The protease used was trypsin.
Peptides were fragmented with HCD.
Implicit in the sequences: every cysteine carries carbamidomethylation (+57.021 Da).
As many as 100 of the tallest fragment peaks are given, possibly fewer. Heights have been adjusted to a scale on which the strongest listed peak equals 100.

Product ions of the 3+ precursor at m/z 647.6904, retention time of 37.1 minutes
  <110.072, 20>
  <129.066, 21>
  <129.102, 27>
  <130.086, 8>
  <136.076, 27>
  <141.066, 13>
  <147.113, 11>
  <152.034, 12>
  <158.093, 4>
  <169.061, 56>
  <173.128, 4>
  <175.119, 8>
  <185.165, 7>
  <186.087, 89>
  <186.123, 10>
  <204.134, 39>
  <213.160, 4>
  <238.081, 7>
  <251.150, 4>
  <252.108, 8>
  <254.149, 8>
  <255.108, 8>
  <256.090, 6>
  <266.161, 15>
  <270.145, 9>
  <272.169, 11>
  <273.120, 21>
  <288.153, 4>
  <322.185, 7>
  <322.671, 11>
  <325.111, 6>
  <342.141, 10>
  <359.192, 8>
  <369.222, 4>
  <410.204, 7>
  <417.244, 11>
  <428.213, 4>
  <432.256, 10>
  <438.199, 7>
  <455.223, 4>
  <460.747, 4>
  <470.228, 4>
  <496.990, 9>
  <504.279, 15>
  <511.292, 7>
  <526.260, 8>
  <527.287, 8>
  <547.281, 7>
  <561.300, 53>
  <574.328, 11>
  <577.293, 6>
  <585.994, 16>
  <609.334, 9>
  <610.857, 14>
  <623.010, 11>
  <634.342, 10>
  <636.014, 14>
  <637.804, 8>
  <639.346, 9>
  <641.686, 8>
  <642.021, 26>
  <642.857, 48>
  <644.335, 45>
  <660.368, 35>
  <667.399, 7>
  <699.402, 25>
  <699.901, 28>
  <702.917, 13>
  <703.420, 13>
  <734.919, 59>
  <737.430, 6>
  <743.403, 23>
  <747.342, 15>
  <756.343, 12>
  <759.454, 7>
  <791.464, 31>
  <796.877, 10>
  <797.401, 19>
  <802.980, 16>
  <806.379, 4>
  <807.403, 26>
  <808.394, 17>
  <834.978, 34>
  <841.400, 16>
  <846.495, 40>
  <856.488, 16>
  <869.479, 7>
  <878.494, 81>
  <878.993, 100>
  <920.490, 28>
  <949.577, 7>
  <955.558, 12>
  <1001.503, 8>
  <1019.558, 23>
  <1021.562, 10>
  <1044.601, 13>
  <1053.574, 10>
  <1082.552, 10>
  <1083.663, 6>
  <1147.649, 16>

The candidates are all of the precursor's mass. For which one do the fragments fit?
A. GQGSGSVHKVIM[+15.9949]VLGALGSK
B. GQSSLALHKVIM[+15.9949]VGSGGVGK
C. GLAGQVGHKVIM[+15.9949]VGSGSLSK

B

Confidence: 99%
Peak identities: 878.99 y18^2+ isotope; 186.09 b2; 878.49 y18^2+; 734.92 y15^2+; 169.06 b2-NH3; 561.30 y7; 642.86 y13^2+; 846.50 y18-CH4SO^2+; 204.13 y2; 660.37 y8; 834.98 y17^2+; 791.46 y16^2+; 699.90 y14^2+ isotope; 920.49 y10; 129.10 y1-H2O; 807.40 y9; 642.02 prec-NH3^3+; 699.40 y14^2+; 743.40 y9-CH4SO; 1019.56 y11; 273.12 b3; 110.07 H immonium; 802.98 y17-CH4SO^2+; 1147.65 y12; 856.49 y10-CH4SO; 585.99 y18^3+; 266.16 int. HK; 504.28 y6; 610.86 y13-CH4SO^2+; 703.42 y15-CH4SO^2+ isotope; 702.92 y15-CH4SO^2+; 955.56 y11-CH4SO; 147.11 y1; 417.24 y5; 574.33 y12^2+; 342.14 b4-H2O; 186.12 y2-H2O; 634.34 y13-NH3^2+; 270.15 int. SSL-H2O; 639.35 b7-H2O; 359.19 int. SSLA; 130.09 y1-NH3; 641.69 prec-H2O^3+; 255.11 b3-H2O; 526.26 b6-H2O; 322.19 int. ALH; 511.29 b10^2+; 185.17 int. VI-CO; 667.40 y14-CH4SO^2+; 256.09 b3-NH3; 288.15 int. SSL; 251.15 int. LH; 460.75 y10^2+; 455.22 b5-H2O; 213.16 int. VI; 158.09 a2